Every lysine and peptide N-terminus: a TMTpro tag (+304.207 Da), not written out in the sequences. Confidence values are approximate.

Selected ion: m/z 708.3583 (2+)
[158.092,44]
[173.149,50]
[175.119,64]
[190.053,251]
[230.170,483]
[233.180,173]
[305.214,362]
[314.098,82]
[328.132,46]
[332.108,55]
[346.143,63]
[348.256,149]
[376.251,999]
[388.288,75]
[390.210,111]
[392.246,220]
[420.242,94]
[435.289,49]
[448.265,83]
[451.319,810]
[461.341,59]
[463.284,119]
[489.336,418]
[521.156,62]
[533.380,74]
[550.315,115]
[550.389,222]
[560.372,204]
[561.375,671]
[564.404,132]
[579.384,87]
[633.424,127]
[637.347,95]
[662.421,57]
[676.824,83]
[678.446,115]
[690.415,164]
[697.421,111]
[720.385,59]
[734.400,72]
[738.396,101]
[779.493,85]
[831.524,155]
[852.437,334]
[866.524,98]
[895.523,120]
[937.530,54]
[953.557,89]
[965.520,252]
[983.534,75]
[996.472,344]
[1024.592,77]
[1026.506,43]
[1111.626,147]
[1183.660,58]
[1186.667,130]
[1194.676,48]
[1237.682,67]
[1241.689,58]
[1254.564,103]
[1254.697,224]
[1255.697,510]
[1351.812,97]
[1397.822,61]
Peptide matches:
  DSGLGYEASGR (prob. 0.90)
Mods: only the fixed ones; Elemental formula: C53[13C]7H95N15[15N]2O22; Theoretical neutral mass: 1414.7013 Da; Precursor mass error: +0.5 ppm; Cleavages seen: 4 of 10; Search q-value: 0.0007; Protein's organism: Mus musculus
Matched peaks: 158.09 is y1-NH3 | 175.12 is y1 | 305.21 is tag ion | 390.21 is y4 | 392.25 is a1 | 420.24 is b1 | 734.40 is b5 | 996.47 is y10 | 1026.51 is b7

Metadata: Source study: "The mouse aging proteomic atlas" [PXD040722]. Sample source (organism): Mus musculus. Sample details: strain: C57BL/6J; genotype: wild type; mixed in run: ages 6, 15, 24 and 30 months. The proteins underwent trypsin digestion. Which instrument? Orbitrap Fusion Lumos.